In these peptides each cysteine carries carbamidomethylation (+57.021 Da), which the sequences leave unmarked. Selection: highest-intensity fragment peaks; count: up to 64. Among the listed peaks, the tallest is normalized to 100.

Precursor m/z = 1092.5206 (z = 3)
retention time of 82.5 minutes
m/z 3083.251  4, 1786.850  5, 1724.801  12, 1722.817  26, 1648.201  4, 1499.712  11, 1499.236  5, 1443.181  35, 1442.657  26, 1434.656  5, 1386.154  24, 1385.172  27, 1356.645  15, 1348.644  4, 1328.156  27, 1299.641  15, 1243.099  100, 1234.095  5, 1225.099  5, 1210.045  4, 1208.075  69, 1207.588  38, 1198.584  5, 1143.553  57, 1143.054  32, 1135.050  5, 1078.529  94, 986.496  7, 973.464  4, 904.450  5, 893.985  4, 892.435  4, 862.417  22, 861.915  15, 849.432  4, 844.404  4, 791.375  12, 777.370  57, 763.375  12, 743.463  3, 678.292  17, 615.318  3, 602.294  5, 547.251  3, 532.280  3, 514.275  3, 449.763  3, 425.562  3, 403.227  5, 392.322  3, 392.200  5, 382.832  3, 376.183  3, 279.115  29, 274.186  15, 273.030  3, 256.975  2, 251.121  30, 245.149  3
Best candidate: MFLDGGGIAEEPSTSSASVSTVRPHTEEEVR - very strong, 99%
Modified residues: none
Chemical formula: C137H219N39O52S
Calculated mass: 3274.5412 Da
From protein: UBX domain-containing protein 7 (UBXN7, O94888)
Residues: 48-78
Species: Homo sapiens
Measured neutral mass: 3274.540 Da
Fragment matches: 1243.099 = y23^2; 1078.529 = y20^2; 1143.553 = y21^2 iso1; 1207.588 = y22^2; 1143.054 = y21^2; 251.121 = a2; 279.115 = b2; 1385.172 = y27^2; 1328.156 = y25^2; 1442.657 = y28^2; 862.417 = b9; 678.292 = b7; 1299.641 = y24^2; 274.186 = y2; 1356.645 = y26^2; 763.375 = a8; 791.375 = b8; 986.496 = y18^2; 1234.095 = y23-18^2; 1198.584 = y22-18^2; 392.200 = b3; 1499.236 = y29^2; 403.227 = y3; 892.435 = y16^2; 844.404 = b9-18; 532.280 = y4

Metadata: The sample was sourced from Homo sapiens. Recorded for this sample: strain: K562; treatment: none (nuclear proteome); extract: nuclear extract, FASP digest; method: label-free, SAX fractionation; fraction: SAX pH 4. The peptide ions were fragmented by HCD.